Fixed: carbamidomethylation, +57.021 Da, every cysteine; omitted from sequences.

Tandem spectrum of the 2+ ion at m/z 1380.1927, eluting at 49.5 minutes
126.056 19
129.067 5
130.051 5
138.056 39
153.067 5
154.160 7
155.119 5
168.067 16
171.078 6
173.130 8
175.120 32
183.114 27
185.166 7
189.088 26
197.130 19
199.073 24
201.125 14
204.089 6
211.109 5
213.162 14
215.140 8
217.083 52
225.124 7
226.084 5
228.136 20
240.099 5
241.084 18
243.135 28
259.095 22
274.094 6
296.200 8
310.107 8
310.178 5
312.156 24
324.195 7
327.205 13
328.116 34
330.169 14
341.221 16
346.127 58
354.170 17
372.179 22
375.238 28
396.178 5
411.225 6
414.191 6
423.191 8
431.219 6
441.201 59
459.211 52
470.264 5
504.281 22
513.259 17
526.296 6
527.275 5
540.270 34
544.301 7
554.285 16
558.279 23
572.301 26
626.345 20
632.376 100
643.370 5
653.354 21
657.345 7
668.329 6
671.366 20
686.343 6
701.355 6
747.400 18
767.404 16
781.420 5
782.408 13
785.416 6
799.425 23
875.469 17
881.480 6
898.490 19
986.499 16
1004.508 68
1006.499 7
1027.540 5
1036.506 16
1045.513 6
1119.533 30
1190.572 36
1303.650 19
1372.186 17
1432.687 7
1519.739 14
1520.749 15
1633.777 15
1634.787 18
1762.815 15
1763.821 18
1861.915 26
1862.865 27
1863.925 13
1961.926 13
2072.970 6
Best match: LSEELVQVVENSELADEQDKETVR
Estimated confidence: near certain
Theoretical neutral mass: 2758.3509 Da; Mass error: +7.2 ppm; Matched intensity: 73%; Bond coverage: 21 of 23; Source protein: Proton-activated chloride channel (PACC1, Q9H813); Position in protein: 13-36; Taxon: Homo sapiens; Observed mass: 2758.371 Da; Residues the ladder does not order: L1-S2, T22-V23
Fragment assignments:
173.130 a2
175.120 y1
183.114 b2-H2O
185.166 int. LV-CO
189.088 int. SE-CO
199.073 int. SE-H2O
201.125 b2
213.162 int. LV
215.140 int. EL-CO
217.083 int. SE
225.124 int. EL-H2O
228.136 int. VQ
241.084 int. EE-H2O
243.135 int. EL
259.095 int. EE
312.156 b3-H2O
327.205 int. VQV
328.116 int. SEE-H2O
330.169 b3
341.221 int. LVQ
346.127 int. SEE
354.170 int. EEL-H2O
372.179 int. EEL
375.238 y3
431.219 a4
441.201 b4-H2O
459.211 b4
470.264 int. ELVQ
504.281 y4
544.301 a5
554.285 b5-H2O
572.301 b5
632.376 y5
643.370 a6
653.354 b6-H2O
671.366 b6
747.400 y6
781.420 b7-H2O
782.408 b7-NH3
799.425 b7
875.469 y7
881.480 b8-NH3
898.490 b8
986.499 y8-H2O
1004.508 y8
1036.506 y18-NH3^2
1119.533 y9
1190.572 y10
1303.650 y11
1432.687 y12
1519.739 y13
1520.749 y13 13C
1633.777 y14
1634.787 y14 13C
1762.815 y15
1763.821 y15 13C

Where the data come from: Organism: Homo sapiens. The data were collected using HCD fragmentation.